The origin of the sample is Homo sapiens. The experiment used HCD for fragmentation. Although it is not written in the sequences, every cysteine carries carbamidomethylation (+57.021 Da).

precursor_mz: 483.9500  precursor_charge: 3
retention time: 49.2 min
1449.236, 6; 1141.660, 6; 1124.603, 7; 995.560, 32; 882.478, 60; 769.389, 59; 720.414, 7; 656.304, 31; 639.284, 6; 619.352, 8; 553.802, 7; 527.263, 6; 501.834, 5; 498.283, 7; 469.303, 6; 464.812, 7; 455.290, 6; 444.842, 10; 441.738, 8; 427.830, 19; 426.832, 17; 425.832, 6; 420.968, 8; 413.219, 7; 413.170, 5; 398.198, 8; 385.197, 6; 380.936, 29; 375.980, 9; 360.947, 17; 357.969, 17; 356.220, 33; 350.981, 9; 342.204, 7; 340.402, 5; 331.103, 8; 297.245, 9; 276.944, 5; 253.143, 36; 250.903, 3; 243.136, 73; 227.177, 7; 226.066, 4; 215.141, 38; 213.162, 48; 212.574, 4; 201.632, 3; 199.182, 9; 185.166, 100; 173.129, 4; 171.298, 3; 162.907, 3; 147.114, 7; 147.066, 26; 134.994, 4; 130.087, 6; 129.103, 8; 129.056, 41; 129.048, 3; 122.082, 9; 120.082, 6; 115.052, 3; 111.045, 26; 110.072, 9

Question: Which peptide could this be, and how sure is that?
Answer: IVIEILIENHEK
Est. probability: 90%
Alternative assignments: none found

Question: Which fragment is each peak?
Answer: imm H 110.07, y1-H2O 129.10, y1-NH3 130.09, y1 147.11, a2 185.17, internal IL-CO 199.18, b2 213.16, internal IE-CO 215.14, internal IL 227.18, internal IE 243.14, internal VIE 342.20, internal IEI 356.22, y6^2 385.20, y3 413.22, y7^2 441.74, b4 455.29, internal IEIL 469.30, y8^2 498.28, y4 527.26, y9-H2O^2 553.80, y10^2 619.35, y5-NH3 639.28, y5 656.30, y6 769.39, y7 882.48, y8 995.56, y9 1124.60

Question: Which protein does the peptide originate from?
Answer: Rho GTPase-activating protein 26 (ARHGAP26, Q9UNA1), residues 555 to 566.

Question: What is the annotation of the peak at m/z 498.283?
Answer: m/z 498.283 is labelled y8^2, which refers to the last 8 residues (ILIENHEK), charge 2+.

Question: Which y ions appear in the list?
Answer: y1, y3, y4, y5, y6, y7, y8, y9 and y10.